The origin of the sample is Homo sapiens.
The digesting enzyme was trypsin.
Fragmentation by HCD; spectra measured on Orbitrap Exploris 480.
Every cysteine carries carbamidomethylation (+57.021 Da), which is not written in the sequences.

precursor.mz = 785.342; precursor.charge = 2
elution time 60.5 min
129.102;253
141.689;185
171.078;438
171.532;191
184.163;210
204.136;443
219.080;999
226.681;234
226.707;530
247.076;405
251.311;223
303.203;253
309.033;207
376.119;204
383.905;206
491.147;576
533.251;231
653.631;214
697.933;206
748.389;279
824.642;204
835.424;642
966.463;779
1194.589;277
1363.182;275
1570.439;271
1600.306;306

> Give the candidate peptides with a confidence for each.
DMEDLMSSKDDVGK, 0.99

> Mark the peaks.
y1-H2O at 129.102, y2 at 204.136, a2 at 219.080, b2 at 247.076, y3 at 303.203, b3 at 376.119, b4 at 491.147, y7 at 748.389, y8 at 835.424, y9 at 966.463, y11 at 1194.589